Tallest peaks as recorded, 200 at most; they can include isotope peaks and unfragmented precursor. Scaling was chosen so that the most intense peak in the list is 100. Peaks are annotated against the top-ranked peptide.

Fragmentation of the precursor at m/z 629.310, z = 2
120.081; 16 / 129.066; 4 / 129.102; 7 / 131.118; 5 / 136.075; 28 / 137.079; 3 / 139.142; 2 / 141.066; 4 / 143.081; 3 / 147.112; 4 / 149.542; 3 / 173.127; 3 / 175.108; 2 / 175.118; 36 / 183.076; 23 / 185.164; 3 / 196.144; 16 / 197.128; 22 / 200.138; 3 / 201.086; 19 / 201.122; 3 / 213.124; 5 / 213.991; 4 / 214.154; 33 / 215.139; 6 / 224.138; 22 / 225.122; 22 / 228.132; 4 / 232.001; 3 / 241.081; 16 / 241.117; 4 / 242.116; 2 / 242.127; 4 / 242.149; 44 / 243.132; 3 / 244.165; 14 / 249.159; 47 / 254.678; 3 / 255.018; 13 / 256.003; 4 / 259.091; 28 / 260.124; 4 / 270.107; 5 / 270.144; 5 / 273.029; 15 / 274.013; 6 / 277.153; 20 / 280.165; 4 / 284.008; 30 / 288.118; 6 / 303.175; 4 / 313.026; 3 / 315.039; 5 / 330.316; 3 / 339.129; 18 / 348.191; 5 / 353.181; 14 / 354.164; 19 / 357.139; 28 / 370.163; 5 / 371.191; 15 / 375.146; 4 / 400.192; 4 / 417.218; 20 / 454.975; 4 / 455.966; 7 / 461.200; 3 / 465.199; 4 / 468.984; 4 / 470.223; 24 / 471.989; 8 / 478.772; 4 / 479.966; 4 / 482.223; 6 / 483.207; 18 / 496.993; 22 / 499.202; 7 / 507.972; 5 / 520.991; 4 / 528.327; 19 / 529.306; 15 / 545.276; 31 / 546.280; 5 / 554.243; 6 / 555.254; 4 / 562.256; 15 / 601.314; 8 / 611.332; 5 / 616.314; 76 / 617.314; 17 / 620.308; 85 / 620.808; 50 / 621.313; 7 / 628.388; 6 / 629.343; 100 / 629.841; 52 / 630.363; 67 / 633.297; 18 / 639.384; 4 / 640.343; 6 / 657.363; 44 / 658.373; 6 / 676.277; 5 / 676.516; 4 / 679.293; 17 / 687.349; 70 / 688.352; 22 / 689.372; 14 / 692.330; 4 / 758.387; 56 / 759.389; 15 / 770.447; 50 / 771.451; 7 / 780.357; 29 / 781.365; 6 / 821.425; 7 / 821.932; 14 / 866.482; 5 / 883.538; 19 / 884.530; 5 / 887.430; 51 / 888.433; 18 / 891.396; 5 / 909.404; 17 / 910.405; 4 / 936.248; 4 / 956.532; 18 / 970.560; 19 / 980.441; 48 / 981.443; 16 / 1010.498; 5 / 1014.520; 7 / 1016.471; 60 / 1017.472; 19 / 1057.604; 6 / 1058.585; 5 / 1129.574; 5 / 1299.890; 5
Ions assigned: 175.118 is y1 +R, 303.175 is y2 +Q, 417.218 is y3 +N, 545.276 is y4 +Q, 616.314 is y5 +A, 687.349 is y6 +A, 758.387 is y7 +A, 887.430 is y8 +E, 1016.471 is y9 +E, 242.149 is b2 +QL, 371.191 is b3 +E, 400.192 is y3-NH3, 224.138 is b2-H2O, 225.122 is b2-NH3, 353.181 is b3-H2O, 354.164 is b3-NH3, 482.223 is b4-H2O, 483.207 is b4-NH3, 554.243 is b5-NH3, 214.154 is a2, 620.308 is parent-H2O++, 143.081 is internal AA, 183.076 is internal EA-H2O, 201.086 is internal EA, 215.139 is internal LE-CO, 241.081 is internal EE-H2O, 243.132 is internal LE, 259.091 is internal EE, 546.280 is y4 M+1, 617.314 is y5 M+1, 620.808 is parent-H2O++ M+1, 621.313 is parent-H2O++ M+2, 688.352 is y6 M+1, 759.389 is y7 M+1, 888.433 is y8 M+1, 1017.472 is y9 M+1
Assignment: QLEEAAAQNQR
Confidence: 0.99
Other possibilities: n/a
Modifications: none | Matched intensity: 43% | Source protein: RUN domain-containing protein 3A (RUNDC3A, Q59EK9) | Protein positions: 292-302 | Order not fixed by the main ion series: Q1-L2

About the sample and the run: In terms of species, the sample is from Homo sapiens. Ion dissociation was performed by HCD.